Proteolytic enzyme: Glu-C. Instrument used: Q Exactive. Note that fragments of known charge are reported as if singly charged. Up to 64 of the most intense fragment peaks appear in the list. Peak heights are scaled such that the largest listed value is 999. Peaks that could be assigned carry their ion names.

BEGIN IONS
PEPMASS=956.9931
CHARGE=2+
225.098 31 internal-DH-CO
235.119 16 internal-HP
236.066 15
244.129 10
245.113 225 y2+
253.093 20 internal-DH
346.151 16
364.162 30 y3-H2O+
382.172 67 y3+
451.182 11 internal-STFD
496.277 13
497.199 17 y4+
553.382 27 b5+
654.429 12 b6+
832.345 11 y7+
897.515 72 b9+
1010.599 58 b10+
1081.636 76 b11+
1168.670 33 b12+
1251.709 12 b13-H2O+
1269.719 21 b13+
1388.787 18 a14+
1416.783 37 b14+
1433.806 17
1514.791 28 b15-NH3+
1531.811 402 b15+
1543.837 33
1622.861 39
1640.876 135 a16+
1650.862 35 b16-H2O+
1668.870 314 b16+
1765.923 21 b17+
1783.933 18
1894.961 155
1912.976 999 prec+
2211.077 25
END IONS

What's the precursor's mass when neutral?
The value is 1911.972 Da, the product of (m/z − 1.00728) and 2.

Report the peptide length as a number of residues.
18 amino acid residues.

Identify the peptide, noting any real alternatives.
RLALVTGGEIASTFDHPE (prob. 0.99)

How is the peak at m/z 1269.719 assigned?
The peak at m/z 1269.719 is the ion b13+, which here means the first 13 residues (RLALVTGGEIAST), charge 1+.

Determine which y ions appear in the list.
y2, y3, y4 and y7.

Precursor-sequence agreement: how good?
We calculate m/z 956.9918, so the error is +1.4 ppm.